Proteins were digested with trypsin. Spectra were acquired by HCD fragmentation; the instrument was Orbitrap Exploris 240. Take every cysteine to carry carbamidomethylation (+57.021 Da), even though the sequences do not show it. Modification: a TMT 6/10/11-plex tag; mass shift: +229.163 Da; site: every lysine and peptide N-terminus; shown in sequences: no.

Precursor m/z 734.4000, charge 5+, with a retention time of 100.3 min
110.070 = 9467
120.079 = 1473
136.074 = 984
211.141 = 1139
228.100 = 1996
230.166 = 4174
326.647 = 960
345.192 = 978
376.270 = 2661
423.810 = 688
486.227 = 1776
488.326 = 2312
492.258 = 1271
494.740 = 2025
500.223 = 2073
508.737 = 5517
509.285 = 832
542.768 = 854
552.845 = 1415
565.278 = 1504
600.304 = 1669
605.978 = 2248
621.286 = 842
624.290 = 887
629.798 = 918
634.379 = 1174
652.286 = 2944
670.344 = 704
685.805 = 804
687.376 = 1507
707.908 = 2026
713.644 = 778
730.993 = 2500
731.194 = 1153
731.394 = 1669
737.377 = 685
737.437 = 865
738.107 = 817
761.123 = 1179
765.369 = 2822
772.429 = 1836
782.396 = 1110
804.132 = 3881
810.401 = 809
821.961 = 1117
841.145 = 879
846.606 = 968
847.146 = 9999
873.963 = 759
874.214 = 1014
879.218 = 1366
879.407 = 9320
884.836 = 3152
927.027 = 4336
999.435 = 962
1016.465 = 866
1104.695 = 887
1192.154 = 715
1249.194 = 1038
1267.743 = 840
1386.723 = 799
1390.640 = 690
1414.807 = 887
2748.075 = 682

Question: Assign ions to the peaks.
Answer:
- 110.070: immonium H
- 120.079: immonium F
- 136.074: immonium Y
- 211.141: internal-PL
- 230.166: tag ion
- 345.192: b(1)
- 376.270: y(1)
- 423.810: y(3)++
- 488.326: y(4)++
- 492.258: b(2)
- 500.223: b(6)-NH3++
- 508.737: b(6)++
- 552.845: y(5)++
- 565.278: b(7)++
- 605.978: b(11)+++
- 621.286: b(8)-NH3++
- 624.290: a(3)
- 629.798: b(8)++
- 634.379: y(6)++
- 652.286: b(3)
- 685.805: b(9)-NH3++
- 687.376: internal-EEAK
- 707.908: y(7)++
- 730.993: parent-NH3^5
- 731.194: parent-NH3^5 13C
- 731.394: parent-NH3^5 13C2
- 737.377: a(4)
- 737.437: y(12)+++
- 761.123: y(13)+++
- 765.369: b(4)
- 772.429: y(8)++
- 804.132: y(14)+++
- 821.961: y(9)++
- 846.606: y(3)
- 847.146: y(15)+++
- 879.407: b(5)
- 884.836: y(16)+++
- 927.027: y(11)++
- 999.435: b(6)-NH3
- 1016.465: b(6)
- 1104.695: y(5)
- 1267.743: y(6)
- 1414.807: y(7)

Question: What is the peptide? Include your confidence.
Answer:
1) DFCLNHLEEAKPLVEFYEEIKK (prob. 99%)

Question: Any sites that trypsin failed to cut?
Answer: Yes, 1; the enzyme did not cut after K21.

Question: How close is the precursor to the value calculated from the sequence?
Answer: We calculate m/z 734.4101, so the error is -13.8 ppm.

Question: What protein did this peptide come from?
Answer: Beta-adrenergic receptor kinase 1 (Grk2, Q99MK8), residues 70 to 91.

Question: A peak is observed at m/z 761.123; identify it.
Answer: m/z 761.123 is assigned as y(13)+++, that is, the last 13 residues (AKPLVEFYEEIKK), charge 3+.